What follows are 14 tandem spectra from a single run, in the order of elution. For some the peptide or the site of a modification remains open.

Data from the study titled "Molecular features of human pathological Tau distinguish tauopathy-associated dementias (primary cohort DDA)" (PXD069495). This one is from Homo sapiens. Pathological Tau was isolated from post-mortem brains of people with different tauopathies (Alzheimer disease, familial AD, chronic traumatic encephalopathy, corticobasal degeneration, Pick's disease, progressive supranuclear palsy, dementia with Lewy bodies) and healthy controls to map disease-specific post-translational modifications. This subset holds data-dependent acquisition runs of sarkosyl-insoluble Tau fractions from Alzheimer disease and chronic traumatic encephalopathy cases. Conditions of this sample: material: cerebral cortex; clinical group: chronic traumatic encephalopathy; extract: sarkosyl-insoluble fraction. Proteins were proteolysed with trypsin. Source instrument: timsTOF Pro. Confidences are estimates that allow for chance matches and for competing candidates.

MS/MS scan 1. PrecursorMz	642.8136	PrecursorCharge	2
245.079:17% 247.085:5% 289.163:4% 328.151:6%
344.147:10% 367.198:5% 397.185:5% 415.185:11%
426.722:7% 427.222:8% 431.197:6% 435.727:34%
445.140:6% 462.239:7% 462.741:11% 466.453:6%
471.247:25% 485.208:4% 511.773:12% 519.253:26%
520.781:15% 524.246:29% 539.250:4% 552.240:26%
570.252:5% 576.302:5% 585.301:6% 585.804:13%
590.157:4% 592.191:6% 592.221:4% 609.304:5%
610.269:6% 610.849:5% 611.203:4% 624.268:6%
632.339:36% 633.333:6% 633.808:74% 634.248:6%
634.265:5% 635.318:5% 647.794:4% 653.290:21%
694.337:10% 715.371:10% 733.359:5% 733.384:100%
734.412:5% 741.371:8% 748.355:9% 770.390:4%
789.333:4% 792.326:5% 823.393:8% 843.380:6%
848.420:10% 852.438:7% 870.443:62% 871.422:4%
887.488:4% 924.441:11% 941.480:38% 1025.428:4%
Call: DEVAHTLTENR, 99%
PTMs: none
Error: +1.6 ppm
Protein match: RAC-alpha serine/threonine-protein kinase (AKT1, P31749)
Location: 190-200
Measured neutral mass: 1283.613 Da
Labelled peaks: 245.079 [b2] | 289.163 [y2] | 344.147 [b3] | 367.198 [y6^2+] | 415.185 [b4] | 426.722 [y7-18^2+] | 435.727 [y7^2+] | 462.239 [y8-18^2+] | 471.247 [y8^2+] | 511.773 [y9-18^2+] | 519.253 [y4] | 520.781 [y9^2+] | 524.246 [a5] | 552.240 [b5] | 576.302 [y10-18^2+] | 585.301 [y10^2+] | 632.339 [y5] | 633.808 [precursor-18^2+] | 653.290 [b6] | 715.371 [y6-18] | 733.384 [y6] | 748.355 [b7-18] | 852.438 [y7-18] | 870.443 [y7] | 924.441 [y8-17] | 941.480 [y8]

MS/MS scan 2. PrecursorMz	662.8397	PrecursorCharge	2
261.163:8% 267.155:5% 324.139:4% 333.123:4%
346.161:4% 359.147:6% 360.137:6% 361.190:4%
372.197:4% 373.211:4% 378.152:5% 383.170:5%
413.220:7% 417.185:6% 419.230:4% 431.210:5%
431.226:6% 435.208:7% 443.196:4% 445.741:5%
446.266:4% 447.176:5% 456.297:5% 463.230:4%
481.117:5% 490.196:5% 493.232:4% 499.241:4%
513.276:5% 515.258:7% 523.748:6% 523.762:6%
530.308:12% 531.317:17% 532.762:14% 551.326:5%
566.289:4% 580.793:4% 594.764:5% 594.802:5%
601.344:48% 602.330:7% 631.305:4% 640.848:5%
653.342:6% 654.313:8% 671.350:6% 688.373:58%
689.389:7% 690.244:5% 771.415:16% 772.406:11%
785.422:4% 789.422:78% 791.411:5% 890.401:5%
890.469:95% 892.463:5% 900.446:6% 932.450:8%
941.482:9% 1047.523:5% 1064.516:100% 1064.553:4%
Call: FIC[Propionamide]TTSAIQNR, 99%
PTMs: propionamide on C3
Error: +3.3 ppm
Protein match: ATP-citrate synthase (ACLY, P53396)
Location: 18-28
Measured neutral mass: 1323.665 Da
Labelled peaks: 261.163 [b2] | 373.211 [internal TSAI] | 435.208 [b3] | 445.741 [y8^2+] | 513.276 [y4-17] | 523.762 [y9-18^2+] | 530.308 [y4] | 532.762 [y9^2+] | 580.793 [y10-17^2+] | 601.344 [y5] | 671.350 [y6-17] | 688.373 [y6] | 771.415 [y7-18] | 772.406 [y7-17] | 789.422 [y7] | 890.469 [y8] | 1064.516 [y9]

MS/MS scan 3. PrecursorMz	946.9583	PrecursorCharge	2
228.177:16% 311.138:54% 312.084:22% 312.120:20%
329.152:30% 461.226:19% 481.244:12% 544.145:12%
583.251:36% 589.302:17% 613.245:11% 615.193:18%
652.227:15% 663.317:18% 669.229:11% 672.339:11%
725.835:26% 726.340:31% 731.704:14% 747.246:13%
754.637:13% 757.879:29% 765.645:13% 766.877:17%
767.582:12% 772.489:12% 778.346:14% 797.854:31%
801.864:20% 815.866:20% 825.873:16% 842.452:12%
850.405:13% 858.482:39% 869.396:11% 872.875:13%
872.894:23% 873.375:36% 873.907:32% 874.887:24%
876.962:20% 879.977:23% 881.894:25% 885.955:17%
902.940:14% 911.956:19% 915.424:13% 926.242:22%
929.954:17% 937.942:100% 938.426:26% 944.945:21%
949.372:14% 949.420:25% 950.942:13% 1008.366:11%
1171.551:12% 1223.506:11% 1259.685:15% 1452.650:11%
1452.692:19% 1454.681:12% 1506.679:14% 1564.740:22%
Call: EQAIGEYEDLRAENQK, 90%
PTMs: none
Error: +5.7 ppm
Protein match: Shootin-1 (SHTN1, A0MZ66)
Location: 18-33
Measured neutral mass: 1891.902 Da
Labelled peaks: 311.138 [b3-18] | 312.120 [b3-17] | 329.152 [b3] | 481.244 [b5-18] | 589.302 [y5] | 726.340 [y12^2+] | 858.482 [y7] | 873.907 [b15^2+] | 937.942 [precursor-18^2+] | 938.426 [precursor-17^2+] | 1564.740 [y13]

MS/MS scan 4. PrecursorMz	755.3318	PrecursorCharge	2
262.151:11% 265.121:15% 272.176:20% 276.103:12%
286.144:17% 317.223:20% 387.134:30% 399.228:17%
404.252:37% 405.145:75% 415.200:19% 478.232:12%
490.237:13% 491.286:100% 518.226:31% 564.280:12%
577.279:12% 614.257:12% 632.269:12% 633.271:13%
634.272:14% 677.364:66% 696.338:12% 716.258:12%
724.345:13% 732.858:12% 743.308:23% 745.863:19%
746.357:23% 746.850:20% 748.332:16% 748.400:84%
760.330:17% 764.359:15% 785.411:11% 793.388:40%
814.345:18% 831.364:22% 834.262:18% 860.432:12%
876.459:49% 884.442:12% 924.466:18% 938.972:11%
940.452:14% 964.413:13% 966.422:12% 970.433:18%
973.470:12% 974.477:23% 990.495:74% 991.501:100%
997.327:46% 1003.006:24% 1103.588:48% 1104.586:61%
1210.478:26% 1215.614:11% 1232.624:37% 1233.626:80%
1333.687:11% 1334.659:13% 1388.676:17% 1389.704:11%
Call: WLDESDAEM[Oxidation]ELR, 90%
PTMs: oxidation on M9
Error: +2.5 ppm
Protein match: Very-long-chain (3R)-3-hydroxyacyl-CoA dehydratase 3 (HACD3, Q9P035)
Location: 110-121
Measured neutral mass: 1508.649 Da
Labelled peaks: 272.176 [a2] | 399.228 [y3-18] | 415.200 [b3] | 564.280 [y4] | 746.357 [y6-18] | 764.359 [y6] | 966.422 [y8] | 1210.478 [y10]
Probably co-isolated: C[Propionamide]TELNQAWSSLGK [z=2] - 276.103 [b2] | 404.252 [y4] | 405.145 [b3] | 491.286 [y5] | 518.226 [b4] | 632.269 [b5] | 677.364 [y6] | 748.400 [y7] | 760.330 [b6] | 831.364 [b7] | 876.459 [y8] | 990.495 [y9] | 1103.588 [y10] | 1232.624 [y11]

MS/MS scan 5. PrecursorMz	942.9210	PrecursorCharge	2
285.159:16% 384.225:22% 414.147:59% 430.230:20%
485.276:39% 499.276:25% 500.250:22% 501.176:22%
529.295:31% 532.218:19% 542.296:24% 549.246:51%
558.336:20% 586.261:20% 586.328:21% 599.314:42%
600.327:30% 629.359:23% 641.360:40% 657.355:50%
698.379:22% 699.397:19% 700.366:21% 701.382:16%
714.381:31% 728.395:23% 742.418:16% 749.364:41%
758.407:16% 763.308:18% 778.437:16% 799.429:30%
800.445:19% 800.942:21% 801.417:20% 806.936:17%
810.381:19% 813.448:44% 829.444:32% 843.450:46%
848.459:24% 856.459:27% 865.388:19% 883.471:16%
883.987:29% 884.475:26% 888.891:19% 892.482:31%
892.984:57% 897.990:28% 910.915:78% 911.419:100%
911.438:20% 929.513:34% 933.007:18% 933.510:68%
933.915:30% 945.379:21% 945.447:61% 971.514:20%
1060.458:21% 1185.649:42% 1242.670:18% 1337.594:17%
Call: M[Oxidation]HESLM[Oxidation]LFDSIC[Propionamide]NNK, 90%
PTMs: oxidation on M1, oxidation on M6 and propionamide on C12
Error: +3.1 ppm
Protein match: Guanine nucleotide-binding protein G(o) subunit alpha (GNAO1, P09471)
Location: 244-258
Measured neutral mass: 1883.827 Da
Labelled peaks: 414.147 [b3] | 501.176 [b4] | 532.218 [y4-17] | 549.246 [y4] | 749.364 [y6] | 810.381 [b7-64] | 910.915 [precursor-64^2+] | 911.419 [precursor-64^2+ iso1] | 933.915 [precursor-18^2+]

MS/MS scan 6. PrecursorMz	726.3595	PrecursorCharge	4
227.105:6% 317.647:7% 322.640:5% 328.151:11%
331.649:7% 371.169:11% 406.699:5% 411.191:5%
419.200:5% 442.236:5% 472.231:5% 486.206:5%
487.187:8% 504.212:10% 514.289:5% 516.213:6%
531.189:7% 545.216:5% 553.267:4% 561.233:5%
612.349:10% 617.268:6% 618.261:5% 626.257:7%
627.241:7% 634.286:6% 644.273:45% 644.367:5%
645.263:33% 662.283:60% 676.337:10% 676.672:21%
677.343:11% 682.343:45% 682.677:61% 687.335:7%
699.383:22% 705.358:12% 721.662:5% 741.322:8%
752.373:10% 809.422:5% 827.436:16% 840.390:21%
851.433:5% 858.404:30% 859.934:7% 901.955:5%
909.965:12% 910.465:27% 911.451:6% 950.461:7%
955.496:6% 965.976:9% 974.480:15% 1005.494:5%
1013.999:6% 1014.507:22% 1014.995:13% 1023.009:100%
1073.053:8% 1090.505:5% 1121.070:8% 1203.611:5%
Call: QDIM[Oxidation]GTPVPETTLYHTFQQSSLQHK, 90%
PTMs: oxidation on M4
Error: +4.2 ppm
Protein match: Connector enhancer of kinase suppressor of ras 2 (CNKSR2, Q8WXI2)
Location: 522-546
Measured neutral mass: 2901.409 Da
Labelled peaks: 227.105 [internal PE] | 328.151 [internal PET] | 419.200 [internal IM[Oxidation]GT] | 486.206 [b4-18] | 487.187 [b4-17] | 504.212 [b4] | 561.233 [b5] | 612.349 [y5] | 634.286 [a6] | 644.273 [b6-18] | 645.263 [b6-17] | 662.283 [b6] | 682.343 [y17^3+] | 682.677 [y17^3+ iso1] | 699.383 [y6] | 741.322 [b7-18] | 752.373 [y12^2+] | 809.422 [y7-18] | 827.436 [y7] | 840.390 [b8-18] | 858.404 [b8] | 909.965 [y15^2+] | 955.496 [y8] | 965.976 [y16-17^2+] | 1013.999 [y17-18^2+] | 1014.507 [y17-17^2+] | 1023.009 [y17^2+] | 1121.070 [y19^2+] | 1203.611 [y10]

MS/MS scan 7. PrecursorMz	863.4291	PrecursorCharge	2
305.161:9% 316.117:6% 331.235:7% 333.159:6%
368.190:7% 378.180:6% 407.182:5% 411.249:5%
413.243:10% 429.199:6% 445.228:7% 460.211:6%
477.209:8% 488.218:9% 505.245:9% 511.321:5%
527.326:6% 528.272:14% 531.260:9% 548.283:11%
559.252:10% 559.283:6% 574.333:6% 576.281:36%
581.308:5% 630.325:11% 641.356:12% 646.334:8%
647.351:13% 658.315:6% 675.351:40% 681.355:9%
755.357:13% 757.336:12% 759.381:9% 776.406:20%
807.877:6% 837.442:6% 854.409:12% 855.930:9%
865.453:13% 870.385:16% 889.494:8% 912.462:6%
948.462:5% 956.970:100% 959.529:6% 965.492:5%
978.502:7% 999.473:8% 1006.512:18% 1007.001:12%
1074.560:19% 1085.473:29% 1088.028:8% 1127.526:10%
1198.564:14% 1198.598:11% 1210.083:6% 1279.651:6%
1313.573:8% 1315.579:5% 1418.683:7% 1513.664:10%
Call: LVAEDLSQDC[Propionamide]FWTK, 90%
PTMs: propionamide on C10
Error: +20.7 ppm
Protein match: Protein diaphanous homolog 1 (DIAPH1, O60610)
Location: 787-800
Measured neutral mass: 1724.844 Da
Labelled peaks: 316.117 [internal AED] | 413.243 [b4] | 429.199 [internal AEDL] | 528.272 [b5] | 581.308 [y4] | 641.356 [b6] | 755.357 [y5] | 757.336 [y12^2+] | 854.409 [precursor-18^2+] | 870.385 [y6] | 1085.473 [y8] | 1127.526 [b10-18] | 1198.564 [y9] | 1313.573 [y10] | 1513.664 [y12]

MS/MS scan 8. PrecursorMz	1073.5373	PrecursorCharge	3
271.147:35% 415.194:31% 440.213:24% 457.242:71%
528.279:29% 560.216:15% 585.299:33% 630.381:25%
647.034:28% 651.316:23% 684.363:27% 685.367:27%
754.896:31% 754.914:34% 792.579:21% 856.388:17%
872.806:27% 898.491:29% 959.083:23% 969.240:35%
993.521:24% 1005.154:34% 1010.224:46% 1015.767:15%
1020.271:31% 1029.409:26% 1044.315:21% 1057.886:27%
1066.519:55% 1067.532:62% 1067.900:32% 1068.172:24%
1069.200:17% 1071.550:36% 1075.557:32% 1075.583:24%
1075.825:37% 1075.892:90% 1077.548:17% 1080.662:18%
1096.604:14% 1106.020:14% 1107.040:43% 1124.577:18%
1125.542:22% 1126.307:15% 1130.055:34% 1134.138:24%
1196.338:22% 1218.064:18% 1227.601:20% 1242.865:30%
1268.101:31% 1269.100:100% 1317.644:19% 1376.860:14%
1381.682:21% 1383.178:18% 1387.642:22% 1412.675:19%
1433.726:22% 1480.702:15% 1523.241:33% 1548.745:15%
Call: KDNVAGVTLPVFEHYHEGTDSYELTGLAR, 90%
PTMs: none
Error: +6.9 ppm
Protein match: V-type proton ATPase subunit D (ATP6V1D, Q9Y5K8)
Location: 98-126
Measured neutral mass: 3217.590 Da
Labelled peaks: 440.213 [b4-17] | 457.242 [b4] | 528.279 [b5] | 585.299 [b6] | 630.381 [y6] | 684.363 [b7] | 856.388 [y15^2+] | 898.491 [b9] | 1067.532 [precursor-18^3+] | 1124.577 [y10] | 1268.101 [y22^2+] | 1317.644 [y23^2+] | 1381.682 [y25^2+] | 1548.745 [y14]

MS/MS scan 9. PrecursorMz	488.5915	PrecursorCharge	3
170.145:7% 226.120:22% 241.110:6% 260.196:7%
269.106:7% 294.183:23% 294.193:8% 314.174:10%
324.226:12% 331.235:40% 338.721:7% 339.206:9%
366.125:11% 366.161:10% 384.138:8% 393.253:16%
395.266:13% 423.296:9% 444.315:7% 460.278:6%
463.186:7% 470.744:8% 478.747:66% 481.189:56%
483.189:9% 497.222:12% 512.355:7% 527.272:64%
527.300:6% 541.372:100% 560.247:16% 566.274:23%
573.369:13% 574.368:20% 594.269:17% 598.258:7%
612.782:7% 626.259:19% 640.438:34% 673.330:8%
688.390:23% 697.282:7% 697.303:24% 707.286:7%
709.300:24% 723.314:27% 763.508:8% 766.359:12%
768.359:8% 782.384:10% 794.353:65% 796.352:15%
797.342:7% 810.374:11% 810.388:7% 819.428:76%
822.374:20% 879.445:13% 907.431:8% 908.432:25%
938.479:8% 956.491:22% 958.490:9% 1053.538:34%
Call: ATSAVPSDNLPTYK, 35%; alternatively KGTTADTSELEALK, 15%
Another sequence also explains some of the peaks.
Measured neutral mass: 1462.753 Da
Labelled peaks (first sequence): 527.272 [b6] | 1053.538 [b11]

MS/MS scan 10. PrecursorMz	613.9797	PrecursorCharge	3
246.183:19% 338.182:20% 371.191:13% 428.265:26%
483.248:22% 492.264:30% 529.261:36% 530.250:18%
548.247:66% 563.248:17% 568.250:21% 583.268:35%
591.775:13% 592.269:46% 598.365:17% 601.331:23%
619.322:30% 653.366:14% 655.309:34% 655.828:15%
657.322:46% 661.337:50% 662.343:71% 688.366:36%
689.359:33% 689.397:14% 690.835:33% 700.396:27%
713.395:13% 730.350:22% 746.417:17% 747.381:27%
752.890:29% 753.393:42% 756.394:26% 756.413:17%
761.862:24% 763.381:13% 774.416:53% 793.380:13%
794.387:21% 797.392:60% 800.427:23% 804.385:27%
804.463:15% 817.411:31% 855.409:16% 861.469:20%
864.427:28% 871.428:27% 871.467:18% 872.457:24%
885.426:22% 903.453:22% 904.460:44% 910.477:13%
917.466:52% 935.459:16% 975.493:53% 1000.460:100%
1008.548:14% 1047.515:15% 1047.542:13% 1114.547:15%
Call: VFAAAAFDHIC[Propionamide]TFEVK, 90%
PTMs: propionamide on C11
Error: +8.0 ppm
Protein match: EPM2A-interacting protein 1 (EPM2AIP1, Q7L775)
Location: 403-418
Measured neutral mass: 1838.917 Da
Labelled peaks: 246.183 [y2] | 655.309 [y10^2+] | 690.835 [y11^2+] | 761.862 [y13^2+] | 793.380 [b8] | 797.392 [y6] | 910.477 [y7] | 1047.542 [y8]
Probably co-isolated: RFDEILEASDGIM[Oxidation]VAR [z=3] - 492.264 [y4] | 548.247 [b4] | 661.337 [b5] | 774.416 [b6] | 864.427 [y8] | 935.459 [y9]

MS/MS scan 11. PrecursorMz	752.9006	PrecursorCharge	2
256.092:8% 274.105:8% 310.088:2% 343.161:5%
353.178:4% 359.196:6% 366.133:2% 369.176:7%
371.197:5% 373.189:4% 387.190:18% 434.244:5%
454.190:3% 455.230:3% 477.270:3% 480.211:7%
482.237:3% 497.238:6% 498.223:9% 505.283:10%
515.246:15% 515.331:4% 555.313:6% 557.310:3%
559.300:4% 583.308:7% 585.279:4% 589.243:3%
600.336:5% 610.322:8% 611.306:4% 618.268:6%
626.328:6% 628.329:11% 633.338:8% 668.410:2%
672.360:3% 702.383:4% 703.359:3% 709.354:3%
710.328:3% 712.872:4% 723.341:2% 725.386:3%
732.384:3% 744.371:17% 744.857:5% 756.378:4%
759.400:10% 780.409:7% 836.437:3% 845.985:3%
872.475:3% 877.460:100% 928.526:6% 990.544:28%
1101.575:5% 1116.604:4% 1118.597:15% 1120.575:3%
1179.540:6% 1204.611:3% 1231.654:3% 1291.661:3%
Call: GSELQLPFQAC[Propionamide]LK, 99%
PTMs: propionamide on C11
Error: +7.4 ppm
Protein match: Pre-mRNA-processing-splicing factor 8 (PRPF8, Q6P2Q9)
Location: 1886-1898
Measured neutral mass: 1503.787 Da
Labelled peaks: 256.092 [b3-18] | 274.105 [b3] | 369.176 [b4-18] | 373.189 [internal PFQ] | 387.190 [b4] | 434.244 [y3] | 497.238 [b5-18] | 498.223 [b5-17] | 505.283 [y4] | 515.246 [b5] | 600.336 [a6] | 610.322 [b6-18] | 611.306 [b6-17] | 618.268 [internal PFQAC[Propionamide]] | 628.329 [b6] | 633.338 [y5] | 672.360 [y11-17^2+] | 725.386 [b7] | 744.371 [precursor-17^2+] | 780.409 [y6] | 877.460 [y7] | 990.544 [y8] | 1101.575 [y9-17] | 1118.597 [y9]

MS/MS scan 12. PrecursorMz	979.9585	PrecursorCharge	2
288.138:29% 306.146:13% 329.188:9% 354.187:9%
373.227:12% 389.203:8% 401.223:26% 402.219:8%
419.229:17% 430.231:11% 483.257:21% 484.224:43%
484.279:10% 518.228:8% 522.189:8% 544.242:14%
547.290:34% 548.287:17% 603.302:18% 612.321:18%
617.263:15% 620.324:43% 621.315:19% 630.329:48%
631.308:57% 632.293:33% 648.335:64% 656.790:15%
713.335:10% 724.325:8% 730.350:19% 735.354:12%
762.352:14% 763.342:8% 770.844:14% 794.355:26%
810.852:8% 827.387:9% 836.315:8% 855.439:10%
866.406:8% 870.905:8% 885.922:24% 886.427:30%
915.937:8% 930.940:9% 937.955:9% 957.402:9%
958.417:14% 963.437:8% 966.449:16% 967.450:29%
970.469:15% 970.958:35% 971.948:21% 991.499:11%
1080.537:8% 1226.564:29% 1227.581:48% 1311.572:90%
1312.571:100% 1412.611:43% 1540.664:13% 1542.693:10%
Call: AFSIQTPEQYYFC[Propionamide]YK, 99%
PTMs: propionamide on C13
Error: +5.3 ppm
Protein match: Tyrosine-protein phosphatase non-receptor type 9 (PTPN9, P43378)
Location: 555-569
Measured neutral mass: 1957.902 Da
Labelled peaks: 288.138 [b3-18] | 306.146 [b3] | 401.223 [b4-18] | 419.229 [b4] | 430.231 [internal SIQT] | 484.224 [y3] | 518.228 [internal PEQY] | 547.290 [b5] | 630.329 [b6-18] | 631.308 [b6-17] | 648.335 [b6] | 770.844 [y11^2+] | 794.355 [y5] | 827.387 [y12^2+] | 870.905 [y13^2+] | 970.958 [precursor-18^2+] | 1311.572 [y9] | 1312.571 [y9 iso1] | 1412.611 [y10]

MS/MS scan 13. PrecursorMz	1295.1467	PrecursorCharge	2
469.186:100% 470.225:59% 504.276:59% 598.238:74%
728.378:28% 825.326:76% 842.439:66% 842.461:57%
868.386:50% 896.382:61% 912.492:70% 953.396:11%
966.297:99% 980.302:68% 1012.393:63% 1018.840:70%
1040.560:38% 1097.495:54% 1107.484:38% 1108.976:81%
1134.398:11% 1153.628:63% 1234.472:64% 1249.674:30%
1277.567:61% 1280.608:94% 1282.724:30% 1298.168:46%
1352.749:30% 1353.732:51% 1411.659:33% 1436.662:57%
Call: SNHEEEVADLLAQIQASHITVER, 90%
PTMs: none
Error: -1.6 ppm
Protein match: Neurofilament medium polypeptide (NEFM, P07197)
Location: 236-258
Measured neutral mass: 2588.279 Da
Labelled peaks: 504.276 [y4] | 825.326 [b7] | 868.386 [a8] | 896.382 [b8] | 912.492 [y8] | 1040.560 [y9] | 1153.628 [y10] | 1352.749 [y12] | 1436.662 [b13]

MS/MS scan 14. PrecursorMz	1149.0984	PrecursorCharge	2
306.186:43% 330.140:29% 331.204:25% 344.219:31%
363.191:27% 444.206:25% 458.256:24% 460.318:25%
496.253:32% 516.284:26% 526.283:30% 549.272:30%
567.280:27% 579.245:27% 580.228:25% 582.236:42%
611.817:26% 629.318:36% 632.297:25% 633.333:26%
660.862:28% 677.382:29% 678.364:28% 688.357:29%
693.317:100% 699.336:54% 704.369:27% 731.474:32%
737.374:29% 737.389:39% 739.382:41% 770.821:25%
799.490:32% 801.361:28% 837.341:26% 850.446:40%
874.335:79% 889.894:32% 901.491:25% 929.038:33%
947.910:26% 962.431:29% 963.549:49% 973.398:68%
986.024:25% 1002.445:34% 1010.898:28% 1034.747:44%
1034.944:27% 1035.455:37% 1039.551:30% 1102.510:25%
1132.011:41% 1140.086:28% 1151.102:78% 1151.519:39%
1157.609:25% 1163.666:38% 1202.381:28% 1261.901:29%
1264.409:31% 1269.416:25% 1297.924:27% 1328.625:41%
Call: EYTEGLLDNVTVLIGIAYEGK, 90%
PTMs: none
Error: -0.7 ppm
Protein match: 3'(2'),5'-bisphosphate nucleotidase 1 (BPNT1, O95861)
Location: 124-144
Measured neutral mass: 2296.182 Da
Labelled peaks: 549.272 [y5-18] | 567.280 [y5] | 580.228 [b5] | 693.317 [b6] | 737.389 [y7] | 963.549 [y9] | 1035.455 [b9] | 1140.086 [precursor-18^2+] | 1163.666 [y11]